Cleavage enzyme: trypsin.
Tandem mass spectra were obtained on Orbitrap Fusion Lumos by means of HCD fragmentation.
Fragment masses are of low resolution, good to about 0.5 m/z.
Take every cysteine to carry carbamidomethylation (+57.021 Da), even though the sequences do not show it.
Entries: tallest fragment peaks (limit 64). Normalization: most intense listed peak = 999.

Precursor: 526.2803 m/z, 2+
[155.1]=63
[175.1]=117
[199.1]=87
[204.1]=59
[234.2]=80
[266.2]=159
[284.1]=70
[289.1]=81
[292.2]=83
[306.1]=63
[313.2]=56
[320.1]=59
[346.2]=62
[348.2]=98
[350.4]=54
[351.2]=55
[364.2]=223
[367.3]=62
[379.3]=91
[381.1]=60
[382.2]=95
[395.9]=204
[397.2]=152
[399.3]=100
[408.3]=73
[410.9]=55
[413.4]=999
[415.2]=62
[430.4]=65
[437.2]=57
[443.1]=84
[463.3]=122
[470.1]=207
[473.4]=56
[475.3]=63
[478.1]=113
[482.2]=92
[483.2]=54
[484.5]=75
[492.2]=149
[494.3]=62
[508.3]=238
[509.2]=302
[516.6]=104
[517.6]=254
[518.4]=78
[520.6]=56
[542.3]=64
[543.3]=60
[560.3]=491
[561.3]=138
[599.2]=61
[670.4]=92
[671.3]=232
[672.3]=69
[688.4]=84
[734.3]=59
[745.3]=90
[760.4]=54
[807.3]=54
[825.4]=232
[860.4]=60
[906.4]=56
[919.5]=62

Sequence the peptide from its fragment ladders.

Precursor (2+) at m/z 526.2803: neutral mass 1050.546 Da.

The y-ion series, read from the C-terminus, with a start of 19.018 (water plus a proton):
y2 234.2: +215.2 = maybe K/Q + S, or N + T; order not shown
y3 348.2: +114.0 = N
y4 463.3: +115.1 = D
y5 560.3: +97.0 = P
y6 688.4: +128.1 = K/Q
y7 825.4: +137.0 = H
From the final y ion to the full peptide (MH+): 226.2 = maybe E + P, or L/I + L/I; order not shown

b series, reading in from the N-terminus, initial value a proton (1.007):
b? 364.2: +363.2 = an unassigned stretch
b? 492.2: +128.0 = K/Q

That gives [gap 226.2]H(K/Q)PDN[gap 215.2]; these steps do not settle the rest.

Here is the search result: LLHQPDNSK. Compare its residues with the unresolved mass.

226.2 = LL (calculated 226.168)
215.2 = SK (calculated 215.127)
Its calculated mass is 1050.546 Da, and the precursor gives 1050.546.

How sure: confident, 99%
Matched peaks: 199.1 is a2, 234.2 is y2, 346.2 is b3-H2O, 348.2 is y3, 364.2 is b3, 413.4 is y7++, 463.3 is y4, 475.3 is b4-NH3, 492.2 is b4, 517.6 is p-H2O++, 542.3 is y5-H2O, 560.3 is y5, 561.3 is y5 M+1, 671.3 is y6-NH3, 672.3 is y6-NH3 M+1, 688.4 is y6, 807.3 is y7-H2O, 825.4 is y7